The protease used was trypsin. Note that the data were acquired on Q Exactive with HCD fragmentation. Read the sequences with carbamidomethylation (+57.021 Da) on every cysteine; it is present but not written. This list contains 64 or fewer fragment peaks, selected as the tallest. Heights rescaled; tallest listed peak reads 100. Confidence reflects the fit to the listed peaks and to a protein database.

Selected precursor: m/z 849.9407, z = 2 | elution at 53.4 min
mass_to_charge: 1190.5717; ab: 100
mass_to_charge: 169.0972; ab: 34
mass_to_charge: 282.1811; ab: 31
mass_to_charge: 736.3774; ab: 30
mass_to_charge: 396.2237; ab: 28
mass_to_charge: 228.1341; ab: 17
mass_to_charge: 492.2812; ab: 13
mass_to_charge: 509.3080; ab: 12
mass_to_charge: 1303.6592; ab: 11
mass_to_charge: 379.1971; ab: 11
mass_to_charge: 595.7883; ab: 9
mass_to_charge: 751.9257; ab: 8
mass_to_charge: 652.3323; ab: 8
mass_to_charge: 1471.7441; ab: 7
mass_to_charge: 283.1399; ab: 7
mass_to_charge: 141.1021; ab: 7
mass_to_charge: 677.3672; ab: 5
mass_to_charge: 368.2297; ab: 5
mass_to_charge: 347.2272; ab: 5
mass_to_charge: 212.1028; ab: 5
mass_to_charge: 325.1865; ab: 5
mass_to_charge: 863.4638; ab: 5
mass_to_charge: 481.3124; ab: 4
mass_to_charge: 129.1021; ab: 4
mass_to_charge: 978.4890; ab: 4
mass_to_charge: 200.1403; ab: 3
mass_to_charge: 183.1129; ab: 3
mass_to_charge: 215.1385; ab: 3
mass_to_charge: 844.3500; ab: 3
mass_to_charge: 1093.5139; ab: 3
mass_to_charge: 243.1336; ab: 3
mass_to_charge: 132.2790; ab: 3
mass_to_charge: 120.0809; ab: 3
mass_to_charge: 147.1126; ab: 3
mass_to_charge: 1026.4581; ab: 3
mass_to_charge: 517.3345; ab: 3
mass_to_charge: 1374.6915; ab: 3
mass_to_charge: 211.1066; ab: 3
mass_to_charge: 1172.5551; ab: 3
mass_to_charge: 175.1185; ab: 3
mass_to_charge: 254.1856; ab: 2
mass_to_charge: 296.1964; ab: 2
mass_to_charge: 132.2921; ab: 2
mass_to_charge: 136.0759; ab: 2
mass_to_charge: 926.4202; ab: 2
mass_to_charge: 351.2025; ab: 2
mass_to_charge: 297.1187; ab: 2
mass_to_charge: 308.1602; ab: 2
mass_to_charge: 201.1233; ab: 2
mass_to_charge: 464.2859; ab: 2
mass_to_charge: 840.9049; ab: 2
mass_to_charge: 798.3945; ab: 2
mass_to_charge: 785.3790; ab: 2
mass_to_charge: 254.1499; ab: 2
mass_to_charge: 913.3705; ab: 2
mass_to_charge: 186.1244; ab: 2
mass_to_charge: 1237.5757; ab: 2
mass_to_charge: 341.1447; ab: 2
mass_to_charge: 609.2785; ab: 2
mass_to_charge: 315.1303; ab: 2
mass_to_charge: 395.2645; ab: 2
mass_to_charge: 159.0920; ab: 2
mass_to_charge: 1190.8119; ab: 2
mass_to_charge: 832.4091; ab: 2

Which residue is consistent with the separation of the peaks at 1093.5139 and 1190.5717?
That is a gap of 97.0578, so it matches proline (P) (residue mass 97.0528).

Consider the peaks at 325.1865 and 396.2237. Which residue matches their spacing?
The two peaks differ by 71.0372; this matches alanine (A), residue mass 71.0371.

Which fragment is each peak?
{"147.11": "y1", "347.23": "y3", "517.33": "y5", "677.37": "y6", "863.46": "y8", "978.49": "y9", "1093.51": "y10", "1190.57": "y11", "595.79": "y11^2", "1303.66": "y12", "652.33": "y12^2", "1374.69": "y13", "1471.74": "y14", "736.38": "y14^2", "228.13": "b2", "325.19": "b3", "396.22": "b4", "509.31": "b5", "129.10": "y1-H2O", "1172.56": "y11-H2O", "211.11": "b2-NH3", "308.16": "b3-NH3", "379.20": "b4-NH3", "492.28": "b5-NH3", "200.14": "a2", "368.23": "a4", "481.31": "a5", "141.10": "int PA-CO", "169.10": "int PA", "183.11": "int IS-H2O", "201.12": "int IS", "212.10": "int NP", "282.18": "int PAL", "283.14": "int NPA"}

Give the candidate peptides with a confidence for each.
LNPALPDDSVCGISIK
Chance of being right: 99%

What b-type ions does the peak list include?
b2, b3, b4 and b5.

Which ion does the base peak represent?
m/z 1190.5717 = y11; the last 11 residues (PDDSVCGISIK), charge 1+.

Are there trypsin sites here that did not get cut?
No missed cleavages.